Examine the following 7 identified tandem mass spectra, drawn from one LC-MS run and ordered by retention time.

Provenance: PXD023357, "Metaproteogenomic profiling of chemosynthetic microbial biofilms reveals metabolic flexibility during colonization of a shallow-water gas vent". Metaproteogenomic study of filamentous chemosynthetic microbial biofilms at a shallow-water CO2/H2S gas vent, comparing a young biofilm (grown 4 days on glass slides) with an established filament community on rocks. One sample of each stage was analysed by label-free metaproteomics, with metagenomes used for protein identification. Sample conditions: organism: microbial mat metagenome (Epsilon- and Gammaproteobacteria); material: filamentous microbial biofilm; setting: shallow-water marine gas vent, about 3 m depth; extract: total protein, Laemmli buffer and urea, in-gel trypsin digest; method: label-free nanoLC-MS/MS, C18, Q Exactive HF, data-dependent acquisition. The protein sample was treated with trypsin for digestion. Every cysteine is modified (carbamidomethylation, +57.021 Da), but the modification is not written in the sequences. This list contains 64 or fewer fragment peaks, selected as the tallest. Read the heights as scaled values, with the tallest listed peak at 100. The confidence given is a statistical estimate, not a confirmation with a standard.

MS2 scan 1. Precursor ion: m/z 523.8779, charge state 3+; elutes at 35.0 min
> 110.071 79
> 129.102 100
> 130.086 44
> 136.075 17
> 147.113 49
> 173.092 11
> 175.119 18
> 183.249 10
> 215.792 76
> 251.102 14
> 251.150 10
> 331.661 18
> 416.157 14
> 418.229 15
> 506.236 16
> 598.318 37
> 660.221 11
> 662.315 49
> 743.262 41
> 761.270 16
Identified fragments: 129.10 [y1-H2O], 110.07 [imm. H], 662.32 [y6], 147.11 [y1], 130.09 [y1-NH3], 743.26 [b6-H2O], 598.32 [y6-CH4SO], 331.66 [y6++], 136.08 [imm. Y], 761.27 [b6], 418.23 [y4], 416.16 [b3], 251.10 [a2], 660.22 [b5]
Putative peptide: DYHDETM[+15.9949]PM[+15.9949]EAAK
Reliability: almost certain, 99%
Other contenders: none

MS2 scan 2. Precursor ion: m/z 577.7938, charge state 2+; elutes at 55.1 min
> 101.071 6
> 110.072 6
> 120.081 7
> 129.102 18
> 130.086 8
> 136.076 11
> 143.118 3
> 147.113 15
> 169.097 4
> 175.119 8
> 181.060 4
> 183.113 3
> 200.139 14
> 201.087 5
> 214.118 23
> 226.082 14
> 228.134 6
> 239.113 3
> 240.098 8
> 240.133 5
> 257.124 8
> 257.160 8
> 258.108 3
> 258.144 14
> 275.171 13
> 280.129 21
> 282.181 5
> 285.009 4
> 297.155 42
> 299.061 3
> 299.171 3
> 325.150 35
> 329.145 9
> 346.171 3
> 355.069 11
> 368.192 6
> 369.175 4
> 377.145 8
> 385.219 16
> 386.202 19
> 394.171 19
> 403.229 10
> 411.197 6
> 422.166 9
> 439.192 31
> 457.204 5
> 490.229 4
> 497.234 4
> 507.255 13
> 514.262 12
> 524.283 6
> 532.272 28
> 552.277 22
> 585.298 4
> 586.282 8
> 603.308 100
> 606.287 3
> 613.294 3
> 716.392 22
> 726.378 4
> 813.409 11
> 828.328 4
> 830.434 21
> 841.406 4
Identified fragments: 603.31 [y5], 297.16 [a3], 325.15 [b3], 439.19 [b4], 532.27 [y4], 214.12 [int(NV)], 716.39 [y6], 552.28 [b5], 830.43 [y7], 386.20 [y3-NH3], 129.10 [y1-H2O], 385.22 [y3-H2O], 147.11 [y1], 200.14 [int(NI-CO)], 226.08 [b2], 258.14 [y2-NH3], 275.17 [y2], 514.26 [y4-H2O], 813.41 [y7-NH3], 403.23 [y3], 422.17 [b4-NH3], 329.15 [int(AEQ)], 586.28 [y5-NH3], 130.09 [y1-NH3], 257.12 [int(QQ)], 240.10 [int(EQ-H2O)], 257.16 [y2-H2O], 411.20 [a4], 228.13 [int(NI)], 524.28 [a5], 101.07 [imm. Q], 201.09 [int(AE)], 457.20 [int(AEQQ)], 585.30 [y5-H2O], 258.11 [int(EQ)], 299.17 [int(NIA)], 606.29 [b6-NH3]
Putative peptide: [-17.0265]-QNVNIAEQQK
Reliability: almost certain, 99%
Other contenders: none

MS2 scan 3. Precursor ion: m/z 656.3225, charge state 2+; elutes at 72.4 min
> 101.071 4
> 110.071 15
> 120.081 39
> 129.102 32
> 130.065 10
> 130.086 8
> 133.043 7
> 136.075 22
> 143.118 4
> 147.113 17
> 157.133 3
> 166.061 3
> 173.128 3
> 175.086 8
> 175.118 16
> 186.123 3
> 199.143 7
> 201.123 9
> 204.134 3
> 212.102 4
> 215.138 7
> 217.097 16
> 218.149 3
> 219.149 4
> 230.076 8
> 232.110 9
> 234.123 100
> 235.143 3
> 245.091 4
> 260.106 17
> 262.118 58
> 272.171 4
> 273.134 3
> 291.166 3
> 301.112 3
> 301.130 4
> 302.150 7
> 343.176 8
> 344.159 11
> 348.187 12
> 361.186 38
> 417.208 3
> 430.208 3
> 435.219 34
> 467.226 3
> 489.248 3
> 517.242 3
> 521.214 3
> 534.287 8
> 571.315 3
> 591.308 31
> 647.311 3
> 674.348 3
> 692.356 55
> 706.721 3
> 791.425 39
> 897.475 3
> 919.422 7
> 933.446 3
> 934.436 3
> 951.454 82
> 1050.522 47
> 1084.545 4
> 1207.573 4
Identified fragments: 234.12 [a2], 951.45 [y10], 262.12 [b2], 692.36 [y8], 1050.52 [y11], 791.43 [y9], 120.08 [imm. F], 361.19 [b3], 435.22 [y5], 129.10 [y1-H2O], 591.31 [y7], 147.11 [y1], 260.11 [int(VC)], 348.19 [y4], 344.16 [b3-NH3], 232.11 [int(VC-CO)], 201.12 [int(VT)], 130.09 [y1-NH3], 343.18 [b3-H2O], 534.29 [y6], 133.04 [imm. C(cam)], 245.09 [b2-NH3], 186.12 [y2-H2O], 934.44 [y10-NH3], 291.17 [y3], 417.21 [y5-H2O], 933.45 [y10-H2O], 647.31 [precursor-H2O++], 204.13 [y2], 173.13 [int(VT-CO)], 521.21 [b4], 674.35 [y8-H2O], 467.23 [y10-H2O++]
Putative peptide: NFVCVTGVSGSGK
Reliability: almost certain, 99%
Other contenders: none

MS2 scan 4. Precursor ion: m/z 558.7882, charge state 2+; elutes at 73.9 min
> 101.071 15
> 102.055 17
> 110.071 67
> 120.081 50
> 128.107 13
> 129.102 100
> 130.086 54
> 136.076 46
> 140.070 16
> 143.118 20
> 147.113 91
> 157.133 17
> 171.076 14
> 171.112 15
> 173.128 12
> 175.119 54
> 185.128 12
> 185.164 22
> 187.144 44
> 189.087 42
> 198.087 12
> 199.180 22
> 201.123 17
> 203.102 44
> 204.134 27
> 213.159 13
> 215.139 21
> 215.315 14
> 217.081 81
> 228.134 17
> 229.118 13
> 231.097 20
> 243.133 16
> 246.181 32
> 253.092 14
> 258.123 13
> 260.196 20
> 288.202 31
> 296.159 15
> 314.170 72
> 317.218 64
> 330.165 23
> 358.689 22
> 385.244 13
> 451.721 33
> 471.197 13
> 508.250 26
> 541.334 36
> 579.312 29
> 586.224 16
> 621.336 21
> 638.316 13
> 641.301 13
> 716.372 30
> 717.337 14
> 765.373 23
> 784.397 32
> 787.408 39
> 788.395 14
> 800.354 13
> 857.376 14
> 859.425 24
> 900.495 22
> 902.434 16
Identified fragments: 129.10 [y1-H2O], 147.11 [y1], 217.08 [b2], 314.17 [int(ELA)], 110.07 [imm. H], 317.22 [y3], 130.09 [y1-NH3], 120.08 [imm. F], 189.09 [a2], 787.41 [y7], 716.37 [y6], 579.31 [y5], 330.17 [b3], 358.69 [y6++], 900.50 [y8], 260.20 [y2], 102.06 [imm. E], 296.16 [int(ELA-H2O)], 857.38 [b8], 800.35 [b7], 471.20 [int(AHFD)]
Putative peptide: SELAHFDGLK
Reliability: almost certain, 99%
Other contenders: none

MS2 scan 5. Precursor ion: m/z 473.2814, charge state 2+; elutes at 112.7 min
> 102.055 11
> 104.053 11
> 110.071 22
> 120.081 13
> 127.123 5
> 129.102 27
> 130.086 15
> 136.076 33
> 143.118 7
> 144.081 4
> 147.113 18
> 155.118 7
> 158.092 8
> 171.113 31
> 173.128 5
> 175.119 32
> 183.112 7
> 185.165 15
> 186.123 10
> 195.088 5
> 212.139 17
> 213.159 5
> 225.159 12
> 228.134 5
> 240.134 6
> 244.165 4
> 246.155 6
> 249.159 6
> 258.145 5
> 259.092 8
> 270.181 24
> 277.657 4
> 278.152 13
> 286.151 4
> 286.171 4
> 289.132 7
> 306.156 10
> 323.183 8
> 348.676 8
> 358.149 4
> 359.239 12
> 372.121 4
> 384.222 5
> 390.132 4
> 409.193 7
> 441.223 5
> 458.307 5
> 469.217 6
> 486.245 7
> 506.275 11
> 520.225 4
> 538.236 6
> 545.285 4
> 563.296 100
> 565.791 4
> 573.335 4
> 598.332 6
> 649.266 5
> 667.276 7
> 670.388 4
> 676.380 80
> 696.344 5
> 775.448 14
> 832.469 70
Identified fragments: 563.30 [y5], 676.38 [y6], 832.47 [y8], 175.12 [y1], 171.11 [b2], 270.18 [b3], 185.17 [int(VI-CO)], 775.45 [y7], 506.28 [y4], 104.05 [imm. M], 306.16 [y2], 158.09 [y1-NH3], 143.12 [a2], 289.13 [y2-NH3], 240.13 [int(IGS-H2O)], 213.16 [int(VI)], 258.15 [int(IGS)], 545.29 [y5-H2O]
Putative peptide: IGVIGSIMR
Reliability: almost certain, 99%
Other contenders: none

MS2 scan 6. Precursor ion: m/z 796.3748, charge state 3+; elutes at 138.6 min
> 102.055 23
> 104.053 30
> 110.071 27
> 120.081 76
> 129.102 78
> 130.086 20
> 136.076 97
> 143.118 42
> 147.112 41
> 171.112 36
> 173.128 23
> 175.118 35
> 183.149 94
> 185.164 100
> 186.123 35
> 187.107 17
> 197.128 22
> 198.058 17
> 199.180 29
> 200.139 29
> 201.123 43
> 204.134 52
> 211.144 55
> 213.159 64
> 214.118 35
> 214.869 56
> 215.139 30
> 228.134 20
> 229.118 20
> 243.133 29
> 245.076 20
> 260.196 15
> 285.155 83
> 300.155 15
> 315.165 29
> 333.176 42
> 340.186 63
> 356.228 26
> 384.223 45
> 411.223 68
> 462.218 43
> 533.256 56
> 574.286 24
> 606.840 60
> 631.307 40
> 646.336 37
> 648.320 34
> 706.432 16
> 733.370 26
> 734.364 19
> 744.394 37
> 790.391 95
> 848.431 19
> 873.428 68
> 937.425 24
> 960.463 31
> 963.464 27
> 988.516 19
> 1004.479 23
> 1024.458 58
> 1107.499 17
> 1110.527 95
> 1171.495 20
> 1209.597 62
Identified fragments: 185.16 [a2], 136.08 [imm. Y], 790.39 [y8], 129.10 [y1-H2O], 873.43 [y9-CH4SO], 411.22 [int(PIEA)], 213.16 [b2], 340.19 [int(PIE)], 1024.46 [y10], 533.26 [y5], 204.13 [y2], 462.22 [y4], 333.18 [y3], 147.11 [y1], 631.31 [int(PIEAYG)], 646.34 [y6], 186.12 [y2-H2O], 960.46 [y10-CH4SO], 104.05 [imm. M], 315.17 [y3-H2O], 733.37 [y7], 574.29 [int(PIEAY)], 937.43 [y9], 102.06 [imm. E], 1171.50 [y11], 130.09 [y1-NH3], 1107.50 [y11-CH4SO], 187.11 [y2-NH3], 300.16 [int(GIE)]
Putative peptide: VLPIEAYGIEMM[+15.9949]SM[+15.9949]GSLAEEGK
Reliability: highly likely, 95%
Other contenders: VLPIEAYGIEM[+15.9949]MSM[+15.9949]GSLAEEGK [less likely, 5%]
The peaks do not settle the modification site.

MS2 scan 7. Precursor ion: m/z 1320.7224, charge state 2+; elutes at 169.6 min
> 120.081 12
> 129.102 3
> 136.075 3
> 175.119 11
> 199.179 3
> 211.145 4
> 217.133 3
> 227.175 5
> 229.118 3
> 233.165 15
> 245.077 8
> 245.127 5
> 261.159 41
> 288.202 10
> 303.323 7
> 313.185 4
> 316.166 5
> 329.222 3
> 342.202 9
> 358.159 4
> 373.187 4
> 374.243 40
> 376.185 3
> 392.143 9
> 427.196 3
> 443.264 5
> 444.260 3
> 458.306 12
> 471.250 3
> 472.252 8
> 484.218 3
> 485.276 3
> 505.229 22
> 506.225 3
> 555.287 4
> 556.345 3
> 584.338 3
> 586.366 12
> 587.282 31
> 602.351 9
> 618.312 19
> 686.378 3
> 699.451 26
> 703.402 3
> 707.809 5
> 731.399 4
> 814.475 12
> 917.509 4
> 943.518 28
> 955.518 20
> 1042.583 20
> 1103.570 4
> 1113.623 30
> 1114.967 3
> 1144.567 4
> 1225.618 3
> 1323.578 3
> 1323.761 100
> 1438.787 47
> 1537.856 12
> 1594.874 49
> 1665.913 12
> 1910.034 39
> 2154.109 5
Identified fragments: 1323.76 [y12], 1594.87 [y15], 1438.79 [y13], 261.16 [b2], 374.24 [b3], 1910.03 [y18], 587.28 [int(PFAGVD)], 1113.62 [y10], 943.52 [y8], 699.45 [y6], 1042.58 [y9], 955.52 [y18++], 233.17 [a2], 586.37 [y5], 1537.86 [y14], 814.48 [y7], 120.08 [imm. F], 1665.91 [y16], 458.31 [y4], 175.12 [y1], 288.20 [y2], 342.20 [int(LLD)], 602.35 [b5], 472.25 [int(PFAGV)], 245.08 [int(DE)], 245.13 [int(PF)], 2154.11 [y20], 316.17 [int(PFA)], 227.18 [int(LL)], 731.40 [b6], 1103.57 [b10], 373.19 [int(PFAG)], 358.16 [int(LDE)], 211.15 [int(PI)], 229.12 [int(LD)], 584.34 [b5-H2O], 703.40 [a6], 217.13 [int(PF-CO)], 199.18 [int(LL-CO)]
Putative peptide: FLLLDEPFAGVDPIAVEDIQGIIR
Reliability: almost certain, 99%
Other contenders: none